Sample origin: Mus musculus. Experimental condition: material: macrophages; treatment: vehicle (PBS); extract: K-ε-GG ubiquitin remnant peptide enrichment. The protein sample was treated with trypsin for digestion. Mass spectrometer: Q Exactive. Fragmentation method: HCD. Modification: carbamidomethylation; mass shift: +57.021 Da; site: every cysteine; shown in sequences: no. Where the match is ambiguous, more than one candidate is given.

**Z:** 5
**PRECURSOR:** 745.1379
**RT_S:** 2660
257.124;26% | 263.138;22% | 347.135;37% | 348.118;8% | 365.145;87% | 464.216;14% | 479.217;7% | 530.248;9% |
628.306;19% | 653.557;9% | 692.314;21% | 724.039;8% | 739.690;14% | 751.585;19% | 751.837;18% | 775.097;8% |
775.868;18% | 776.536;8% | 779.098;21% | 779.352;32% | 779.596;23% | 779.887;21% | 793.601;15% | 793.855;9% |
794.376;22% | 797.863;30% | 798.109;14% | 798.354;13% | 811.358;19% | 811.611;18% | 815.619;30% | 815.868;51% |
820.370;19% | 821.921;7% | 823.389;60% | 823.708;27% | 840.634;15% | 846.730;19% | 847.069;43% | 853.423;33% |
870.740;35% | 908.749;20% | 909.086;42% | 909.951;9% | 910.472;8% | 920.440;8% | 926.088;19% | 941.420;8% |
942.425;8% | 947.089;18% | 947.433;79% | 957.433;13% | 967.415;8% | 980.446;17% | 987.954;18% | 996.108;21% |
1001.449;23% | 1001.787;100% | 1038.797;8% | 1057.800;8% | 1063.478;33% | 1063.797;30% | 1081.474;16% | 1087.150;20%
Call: NSYVAGQYDDAASYK(gg)HLNSHMNALHQGM(ox)QANR
Est. probability: 0.90
Other possibilities: none close
Elemental formula: C155H233N51O53S2; Mass error: -0.4 ppm; Share of listed intensity explained: 33%; Cleavages seen: 13 of 31; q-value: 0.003; Protein match: Glucose-6-phosphate 1-dehydrogenase X (G6pdx, Q00612); Residues: 105-136; Stretches of unproven order: N1-Y3, A5-Q7, D10-A11, A12-Y14, H16-H20, N22-L24, G27-R32
Annotated peaks: 257.124 is internal AGQ; 347.135 is b3-H2O+; 348.118 is b3-NH3+; 365.145 is b3+; 464.216 is b4+; 479.217 is y8++; 628.306 is y11++; 692.314 is y6+; 739.690 is y18+++; 779.352 is b20+++; 820.370 is y7+; 846.730 is y21+++; 847.069 is y21+++ iso1; 908.749 is y23+++; 909.086 is y23+++ iso1; 947.089 is y24+++; 957.433 is y8+; 987.954 is y17++; 1001.449 is y25+++